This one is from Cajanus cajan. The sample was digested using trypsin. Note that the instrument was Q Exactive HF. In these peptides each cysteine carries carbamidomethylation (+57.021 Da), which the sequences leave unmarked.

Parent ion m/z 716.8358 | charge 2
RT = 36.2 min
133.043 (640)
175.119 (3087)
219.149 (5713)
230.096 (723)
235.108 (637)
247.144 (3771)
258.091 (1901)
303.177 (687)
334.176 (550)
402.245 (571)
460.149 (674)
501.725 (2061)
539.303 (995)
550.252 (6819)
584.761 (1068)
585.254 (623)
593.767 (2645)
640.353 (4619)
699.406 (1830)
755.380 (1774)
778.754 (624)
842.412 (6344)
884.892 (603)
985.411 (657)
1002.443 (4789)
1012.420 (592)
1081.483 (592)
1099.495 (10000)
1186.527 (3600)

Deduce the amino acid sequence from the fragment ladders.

The precursor sits at m/z 716.8358 with charge 2+, so the neutral mass is 1431.657 Da.

y series, read from the C-terminus, starting from water plus a proton (19.018):
y1 175.119: +156.101 = R
y2 303.177: +128.058 = Q
y3 402.245: +99.068 = V
y4 539.303: +137.058 = H
y5 640.353: +101.050 = T
y6 755.380: +115.027 = D
y7 842.412: +87.032 = S
y8 1002.443: +160.031 = C(+57.02)
y9 1099.495: +97.052 = P
y10 1186.527: +87.032 = S
Remainder from the last y ion to MH+: 246.14 = a gap (could be F + V, in either order)

With a proton (1.007) as the starting point, the b ladder from the N-terminus reads:
b2 247.144: +246.137 = a gap (could be F + V, in either order)
b3 334.176: +87.032 = S

Putting the steps together: <gap 246.137>SPCSDTHVQR. This is not a full sequence.

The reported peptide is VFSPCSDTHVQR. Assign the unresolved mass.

The gap of 246.137 is VF, calculated 246.137.
Peptide mass: 1431.656 Da (calculated).

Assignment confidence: 99%
Matched peaks: 1099.495 = y9 | 550.252 = y9^2 | 842.412 = y7 | 219.149 = a2 | 1002.443 = y8 | 640.353 = y5 | 247.144 = b2 | 1186.527 = y10 | 175.119 = y1 | 593.767 = y10^2 | 501.725 = y8^2 | 258.091 = internal-PC | 755.380 = y6 | 584.761 = y10-H2O^2 | 539.303 = y4 | 230.096 = internal-PC-CO | 303.177 = y2 | 460.149 = internal-PCSD | 985.411 = y8-NH3 | 133.043 = Imm-C(cam) | 235.108 = internal-FS | 585.254 = y10-NH3^2 | 1081.483 = y9-H2O | 402.245 = y3 | 334.176 = b3